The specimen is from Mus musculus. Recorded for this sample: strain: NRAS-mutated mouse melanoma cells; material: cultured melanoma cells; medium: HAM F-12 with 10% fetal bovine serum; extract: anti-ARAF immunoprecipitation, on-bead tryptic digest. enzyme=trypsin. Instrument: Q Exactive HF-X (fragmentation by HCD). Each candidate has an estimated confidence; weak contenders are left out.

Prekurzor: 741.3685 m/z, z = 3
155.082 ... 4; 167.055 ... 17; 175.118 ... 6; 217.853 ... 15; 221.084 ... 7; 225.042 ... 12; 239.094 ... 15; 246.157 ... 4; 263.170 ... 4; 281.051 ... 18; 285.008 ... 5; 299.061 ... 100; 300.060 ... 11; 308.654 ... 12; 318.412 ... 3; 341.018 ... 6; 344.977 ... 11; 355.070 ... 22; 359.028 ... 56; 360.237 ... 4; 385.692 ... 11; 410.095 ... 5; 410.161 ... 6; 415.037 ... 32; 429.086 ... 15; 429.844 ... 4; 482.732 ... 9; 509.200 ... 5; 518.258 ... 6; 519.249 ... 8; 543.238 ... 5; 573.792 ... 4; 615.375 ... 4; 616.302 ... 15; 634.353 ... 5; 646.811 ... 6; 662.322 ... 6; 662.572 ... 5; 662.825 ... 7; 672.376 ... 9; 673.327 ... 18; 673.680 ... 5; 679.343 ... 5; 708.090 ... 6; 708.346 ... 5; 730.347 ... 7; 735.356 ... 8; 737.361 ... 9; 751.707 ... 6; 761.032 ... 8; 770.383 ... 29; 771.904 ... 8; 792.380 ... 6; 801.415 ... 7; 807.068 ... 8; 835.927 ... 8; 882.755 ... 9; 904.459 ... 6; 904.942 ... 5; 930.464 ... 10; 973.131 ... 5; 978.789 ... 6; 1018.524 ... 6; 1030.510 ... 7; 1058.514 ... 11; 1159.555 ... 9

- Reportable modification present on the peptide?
  No.

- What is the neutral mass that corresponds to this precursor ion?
  In daltons, 2221.084, from (m/z − 1.00728) × 3.

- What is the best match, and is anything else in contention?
  ADLDHQRQVTQEEGQQLAR (confidence 99%)

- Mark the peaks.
  175.118 -> y1; 246.157 -> y2; 482.732 -> b8(2+); 573.792 -> b10-H2O(2+); 646.811 -> b11(2+); 672.376 -> y6; 679.343 -> y17(3+); 735.356 -> p-H2O(3+); 771.904 -> y13(2+); 801.415 -> y7; 835.927 -> y14(2+); 904.459 -> y15(2+); 930.464 -> y8; 1018.524 -> y17(2+); 1058.514 -> y9; 1159.555 -> y10